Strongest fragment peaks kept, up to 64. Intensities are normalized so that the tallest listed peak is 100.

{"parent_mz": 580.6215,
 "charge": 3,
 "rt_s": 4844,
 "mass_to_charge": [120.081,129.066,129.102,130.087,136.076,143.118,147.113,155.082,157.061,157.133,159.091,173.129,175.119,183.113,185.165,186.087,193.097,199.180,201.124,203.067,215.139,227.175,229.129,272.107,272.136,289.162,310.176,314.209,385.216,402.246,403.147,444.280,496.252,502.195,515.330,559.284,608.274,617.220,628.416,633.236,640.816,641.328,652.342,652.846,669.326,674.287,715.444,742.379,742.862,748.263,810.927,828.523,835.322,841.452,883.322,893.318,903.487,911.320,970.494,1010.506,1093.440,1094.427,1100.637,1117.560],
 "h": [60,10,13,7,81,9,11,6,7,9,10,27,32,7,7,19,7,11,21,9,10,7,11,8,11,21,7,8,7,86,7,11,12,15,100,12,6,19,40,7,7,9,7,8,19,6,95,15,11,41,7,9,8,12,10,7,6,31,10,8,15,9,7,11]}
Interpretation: MPC[Propionamide]TEDYLSLILNR selected as M+1
Match confidence: 0.90
PTMs: propionamide on C3
Share of listed intensity explained: 63%
Backbone bonds with an ion: 10 of 13
Observed mass: 1738.843 Da (M+1 peak)
Stretches of unproven order: M1-C3, T4-E5
What each peak is:
175.119 → y1
289.162 → y2
402.246 → y3
515.330 → y4
628.416 → y5
715.444 → y6
828.523 → y7
403.147 → b3
633.236 → b5
748.263 → b6
911.320 → b7
272.136 → y2-NH3
385.216 → y3-NH3
893.318 → b7-H2O
1093.440 → b9-H2O
173.129 → LS-CO internal
183.113 → LS-H2O internal
199.180 → LI-CO internal
201.124 → LS internal
227.175 → LI internal
272.107 → PC[Propionamide] internal
314.209 → LSL internal
502.195 → PC[Propionamide]TE internal
617.220 → PC[Propionamide]TED internal
136.076 → imm Y

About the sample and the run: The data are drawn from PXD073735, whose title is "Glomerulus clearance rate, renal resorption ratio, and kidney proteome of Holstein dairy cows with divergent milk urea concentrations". The analysed material came from Bos taurus. Recorded for this sample: strain: German Holstein; material: kidney cortex and medulla; medium: total mixed ration, 15% crude protein. Cleavage enzyme: trypsin. Measurements were performed with Q Exactive HF as the instrument.